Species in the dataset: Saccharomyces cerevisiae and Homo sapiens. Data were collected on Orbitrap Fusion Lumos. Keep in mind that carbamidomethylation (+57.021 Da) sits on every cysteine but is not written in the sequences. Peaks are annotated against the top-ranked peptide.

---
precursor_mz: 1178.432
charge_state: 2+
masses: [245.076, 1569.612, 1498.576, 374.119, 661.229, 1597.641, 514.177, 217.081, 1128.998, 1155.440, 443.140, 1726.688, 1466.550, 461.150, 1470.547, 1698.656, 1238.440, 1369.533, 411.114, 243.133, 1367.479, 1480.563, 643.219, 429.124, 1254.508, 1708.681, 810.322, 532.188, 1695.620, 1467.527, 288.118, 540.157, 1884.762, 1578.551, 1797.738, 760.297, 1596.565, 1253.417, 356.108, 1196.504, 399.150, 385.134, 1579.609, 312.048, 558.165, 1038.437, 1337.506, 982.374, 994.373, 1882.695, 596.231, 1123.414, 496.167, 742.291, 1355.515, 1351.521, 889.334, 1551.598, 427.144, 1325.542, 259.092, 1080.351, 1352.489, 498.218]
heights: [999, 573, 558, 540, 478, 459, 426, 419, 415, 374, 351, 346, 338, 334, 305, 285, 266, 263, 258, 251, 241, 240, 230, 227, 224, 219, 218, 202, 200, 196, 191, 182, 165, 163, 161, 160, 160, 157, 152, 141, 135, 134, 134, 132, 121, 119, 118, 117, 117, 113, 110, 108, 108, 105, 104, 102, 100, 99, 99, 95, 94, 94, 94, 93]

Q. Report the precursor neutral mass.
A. The neutral mass is 2354.849 Da, from (m/z − 1.00728) × 2.

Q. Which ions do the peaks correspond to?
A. y_10 1253.417 | y_11 +V 1352.489 | y_13 +ED 1596.565 | y_14 +V 1695.620 | b_2 +DE 245.076 | b_3 +E 374.119 | b_4 +S 461.150 | b_5 +A 532.188 | b_6 +E 661.229 | b_7 +V 760.297 | b_8 +E 889.334 | b_12 1355.515 | b_13 +D 1470.547 | b_14 +V 1569.612 | b_15 +E 1698.656 | y_2-H2O 243.133 | y_10-H3PO4 1155.440 | y_11-H3PO4 1254.508 | y_12-H3PO4 1369.533 | y_13-H3PO4 1498.576 | y_13-H2O 1578.551 | y_14-H3PO4 1597.641 | y_15-H3PO4 1726.688 | y_16-H3PO4 1797.738 | y_17-H3PO4 1884.762 | b_3-H2O 356.108 | b_4-H2O 443.140 | b_5-H2O 514.177 | b_6-H2O 643.219 | b_7-H2O 742.291 | b_12-H2O 1337.506 | b_14-H2O 1551.598 | b_17-H3PO4 1882.695 | a_2 217.081 | internal-EE 259.092 | internal-ESA 288.118

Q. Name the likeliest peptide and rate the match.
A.
- DEESAEVEDVHDDVES(+79.97)DDEI	high

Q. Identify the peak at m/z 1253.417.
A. What appears at m/z 1253.417 is y_10, namely the last 10 residues (HDDVESDDEI), charge 1+.

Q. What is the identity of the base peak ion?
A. The peak at m/z 245.076 is the ion b_2, which here means the first 2 residues (DE), charge 1+.

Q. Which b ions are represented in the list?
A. b2, b3, b4, b5, b6, b7, b8, b12, b13, b14 and b15.

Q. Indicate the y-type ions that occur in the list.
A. y10, y11, y13 and y14.